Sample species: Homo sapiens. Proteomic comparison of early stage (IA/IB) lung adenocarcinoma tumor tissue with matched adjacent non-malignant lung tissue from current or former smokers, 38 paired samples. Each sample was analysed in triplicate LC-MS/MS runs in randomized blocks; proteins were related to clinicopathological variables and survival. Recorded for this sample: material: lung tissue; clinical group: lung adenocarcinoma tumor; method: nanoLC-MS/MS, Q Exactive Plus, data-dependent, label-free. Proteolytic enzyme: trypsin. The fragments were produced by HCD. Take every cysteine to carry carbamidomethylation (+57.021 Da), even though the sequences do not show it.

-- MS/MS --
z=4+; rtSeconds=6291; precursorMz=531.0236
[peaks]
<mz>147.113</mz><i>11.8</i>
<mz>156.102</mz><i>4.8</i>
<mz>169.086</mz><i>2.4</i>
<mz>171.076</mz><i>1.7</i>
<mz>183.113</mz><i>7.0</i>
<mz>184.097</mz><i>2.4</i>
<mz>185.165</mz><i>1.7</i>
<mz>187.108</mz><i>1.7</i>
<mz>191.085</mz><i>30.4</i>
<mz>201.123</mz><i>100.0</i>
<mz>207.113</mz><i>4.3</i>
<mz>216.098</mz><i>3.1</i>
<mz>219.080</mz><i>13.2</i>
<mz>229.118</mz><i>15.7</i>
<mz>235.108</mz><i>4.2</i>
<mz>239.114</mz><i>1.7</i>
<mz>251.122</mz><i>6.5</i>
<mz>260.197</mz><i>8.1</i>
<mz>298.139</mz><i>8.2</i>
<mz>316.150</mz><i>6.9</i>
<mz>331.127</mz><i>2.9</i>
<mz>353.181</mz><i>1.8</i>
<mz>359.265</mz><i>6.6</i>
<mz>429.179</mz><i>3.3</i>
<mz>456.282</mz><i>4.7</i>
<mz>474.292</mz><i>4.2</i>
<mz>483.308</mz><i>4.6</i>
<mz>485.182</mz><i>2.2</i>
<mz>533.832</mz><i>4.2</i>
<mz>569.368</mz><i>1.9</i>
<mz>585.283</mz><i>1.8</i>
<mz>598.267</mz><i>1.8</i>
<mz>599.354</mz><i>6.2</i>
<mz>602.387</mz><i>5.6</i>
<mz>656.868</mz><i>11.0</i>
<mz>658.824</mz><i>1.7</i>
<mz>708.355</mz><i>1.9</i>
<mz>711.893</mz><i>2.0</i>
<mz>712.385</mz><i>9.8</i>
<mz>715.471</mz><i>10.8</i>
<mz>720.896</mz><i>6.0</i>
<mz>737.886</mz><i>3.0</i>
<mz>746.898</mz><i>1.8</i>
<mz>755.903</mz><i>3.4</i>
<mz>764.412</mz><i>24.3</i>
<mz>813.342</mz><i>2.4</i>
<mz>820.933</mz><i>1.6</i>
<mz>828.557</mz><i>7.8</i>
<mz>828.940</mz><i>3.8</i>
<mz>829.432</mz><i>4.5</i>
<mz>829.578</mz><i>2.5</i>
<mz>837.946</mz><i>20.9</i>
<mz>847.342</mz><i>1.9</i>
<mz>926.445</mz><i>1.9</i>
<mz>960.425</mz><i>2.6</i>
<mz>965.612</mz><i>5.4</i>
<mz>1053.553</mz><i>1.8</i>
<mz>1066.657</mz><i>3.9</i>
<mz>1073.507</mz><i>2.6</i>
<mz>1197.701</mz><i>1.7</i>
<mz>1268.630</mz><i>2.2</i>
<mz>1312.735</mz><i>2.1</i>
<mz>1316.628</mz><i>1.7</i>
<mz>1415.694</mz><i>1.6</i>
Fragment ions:
* 147.113 = y1
* 191.085 = int(SM-CO)
* 201.123 = a2
* 207.113 = int(FS-CO)
* 216.098 = int(SQ)
* 219.080 = int(SM)
* 229.118 = b2
* 235.108 = int(FS)
* 239.114 = int(TH)
* 260.197 = y2
* 298.139 = b3-H2O
* 316.150 = b3
* 331.127 = int(SQN[Deamidated])
* 359.265 = y3
* 429.179 = b4-H2O
* 456.282 = y4-H2O
* 474.292 = y4
* 483.308 = y8^2+
* 485.182 = int(N[Deamidated]MTH)
* 533.832 = y9^2+
* 599.354 = y10^2+
* 602.387 = y5
* 656.868 = y11^2+
* 711.893 = y12-H2O^2+
* 712.385 = y12-NH3^2+
* 715.471 = y6
* 720.896 = y12^2+
* 755.903 = y13-NH3^2+
* 764.412 = y13^2+
* 828.557 = y7
* 828.940 = y14-H2O^2+
* 829.432 = y14-NH3^2+
* 837.946 = y14^2+
* 965.612 = y8
* 1066.657 = y9
* 1197.701 = y10
* 1312.735 = y11
Rank 1: DLSMFSQN[Deamidated]MTHIIKDVIK, 0.98
Modifications: deamidation on N8; Elemental formula: C93H153N23O29S2; Theoretical neutral mass: 2120.0646 Da; Share of listed intensity explained: 85%; Backbone bonds with an ion: 16 of 17; Source protein: Collagen alpha-6(VI) chain (COL6A6, A6NMZ7); Position in protein: 191-208; Species: Homo sapiens; Measured neutral mass: 2120.065 Da